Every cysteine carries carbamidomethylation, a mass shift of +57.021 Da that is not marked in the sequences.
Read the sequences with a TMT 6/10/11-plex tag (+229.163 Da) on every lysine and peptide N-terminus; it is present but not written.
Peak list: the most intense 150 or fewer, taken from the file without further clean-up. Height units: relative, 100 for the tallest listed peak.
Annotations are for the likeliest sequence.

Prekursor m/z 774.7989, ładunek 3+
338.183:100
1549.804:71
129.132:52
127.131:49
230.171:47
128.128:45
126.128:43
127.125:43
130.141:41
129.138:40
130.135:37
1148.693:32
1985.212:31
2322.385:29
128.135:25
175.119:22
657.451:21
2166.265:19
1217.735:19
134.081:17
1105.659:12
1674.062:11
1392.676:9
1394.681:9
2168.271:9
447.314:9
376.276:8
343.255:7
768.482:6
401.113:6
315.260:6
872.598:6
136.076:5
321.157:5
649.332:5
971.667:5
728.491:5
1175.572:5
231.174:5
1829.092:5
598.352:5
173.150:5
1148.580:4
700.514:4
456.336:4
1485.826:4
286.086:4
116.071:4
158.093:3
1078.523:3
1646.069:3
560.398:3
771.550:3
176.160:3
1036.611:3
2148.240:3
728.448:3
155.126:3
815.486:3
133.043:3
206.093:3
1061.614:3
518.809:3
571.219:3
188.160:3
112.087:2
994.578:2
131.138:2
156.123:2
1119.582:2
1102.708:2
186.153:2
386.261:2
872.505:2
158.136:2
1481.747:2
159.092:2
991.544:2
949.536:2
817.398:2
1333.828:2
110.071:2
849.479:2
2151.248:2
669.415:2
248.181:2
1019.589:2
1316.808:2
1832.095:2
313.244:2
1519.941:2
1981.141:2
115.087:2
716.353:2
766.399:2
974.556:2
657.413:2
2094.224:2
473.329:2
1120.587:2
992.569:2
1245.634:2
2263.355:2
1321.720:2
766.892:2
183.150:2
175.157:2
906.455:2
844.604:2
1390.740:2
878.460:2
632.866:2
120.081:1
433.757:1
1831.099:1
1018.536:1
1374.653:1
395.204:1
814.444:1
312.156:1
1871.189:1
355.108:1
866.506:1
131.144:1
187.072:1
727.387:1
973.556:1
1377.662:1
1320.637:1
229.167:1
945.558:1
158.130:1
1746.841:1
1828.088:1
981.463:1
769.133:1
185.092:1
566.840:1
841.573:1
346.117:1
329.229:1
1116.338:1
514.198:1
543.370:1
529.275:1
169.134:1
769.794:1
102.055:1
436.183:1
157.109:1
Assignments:
mz,ion
175.119,y1 +R
338.183,y2 +Y
649.332,y5 +PVD
1105.659,y7 +VK
343.255,b1 +I
700.514,b2 +K
771.550,b3 +A
872.598,b4 +T
971.667,b5 +V
1102.708,b6 +M
1217.735,b7 +D
1316.808,b8 +V
1674.062,b9 +K
1985.212,b12 +PVD
157.109,y1-H2O
158.093,y1-NH3
321.157,y2-NH3
436.183,y3-NH3
315.260,a1
844.604,a4
1646.069,a9
2322.385,precursor
312.156,int(PVD)
669.415,int(DVKP)
112.087,imm(R-NH3)
136.076,imm(Y)
230.171,whole tag
126.128,reporter
127.125,reporter
127.131,reporter
128.128,reporter
128.135,reporter
129.132,reporter
129.138,reporter
130.135,reporter
130.141,reporter
131.138,reporter
131.144,reporter
231.174,whole tag isotope
Matches:
1. IKATVMDVKPVDYR, probability 99%
Formula: C97[13C]12H183N22[15N]3O27S
Theoretical neutral mass: 2321.3750 Da
Mass error: -0.0 ppm
Species: Homo sapiens
Precursor neutral mass: 2321.375 Da

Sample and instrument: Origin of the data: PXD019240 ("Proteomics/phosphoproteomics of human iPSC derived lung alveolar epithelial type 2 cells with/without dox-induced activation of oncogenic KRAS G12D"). This sample is of Homo sapiens origin. Sample details: strain: iPSC line with NKX2-1 GFP and SFTPC tdTomato reporters; material: iPSC-derived alveolar epithelial type 2 cells; genotype: doxycycline-inducible KRAS G12D in AAVS1; extract: whole proteome; tmt mix: doxycycline vs vehicle. Enzyme used for proteolysis: trypsin. Analysis was carried out on Q Exactive HF-X. Fragment m/z values are singly charged equivalents where a charge could be assigned, and as recorded otherwise.